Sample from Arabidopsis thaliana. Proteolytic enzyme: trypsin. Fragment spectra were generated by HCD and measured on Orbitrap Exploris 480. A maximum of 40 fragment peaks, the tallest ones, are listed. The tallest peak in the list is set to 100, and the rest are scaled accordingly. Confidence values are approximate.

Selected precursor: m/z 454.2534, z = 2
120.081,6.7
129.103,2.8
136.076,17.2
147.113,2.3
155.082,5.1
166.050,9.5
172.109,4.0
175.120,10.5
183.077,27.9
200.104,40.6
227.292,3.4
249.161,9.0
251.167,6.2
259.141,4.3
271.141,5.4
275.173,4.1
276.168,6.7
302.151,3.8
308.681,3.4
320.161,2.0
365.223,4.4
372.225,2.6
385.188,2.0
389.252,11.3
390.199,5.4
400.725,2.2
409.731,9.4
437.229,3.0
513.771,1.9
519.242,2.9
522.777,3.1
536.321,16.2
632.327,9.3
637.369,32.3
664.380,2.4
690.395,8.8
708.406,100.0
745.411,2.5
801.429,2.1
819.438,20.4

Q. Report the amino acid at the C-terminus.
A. Arginine (R)

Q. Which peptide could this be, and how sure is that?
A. AQATFLTR
Match probability: 99%

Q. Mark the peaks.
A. imm. F (120.08) | a2 (172.11) | y1 (175.12) | b2-NH3 (183.08) | b2 (200.10) | y2-NH3 (259.14) | b3 (271.14) | y2 (276.17) | internal-ATF-H2O (302.15) | internal-ATF (320.16) | y3-NH3 (372.23) | y3 (389.25) | y7-H2O²⁺ (409.73) | y4 (536.32) | y5 (637.37) | y6-H2O (690.40) | y6 (708.41) | y7-NH3 (819.44)

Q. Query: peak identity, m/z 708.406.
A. m/z 708.406 is assigned as y6, that is, the last 6 residues (ATFLTR), charge 1+.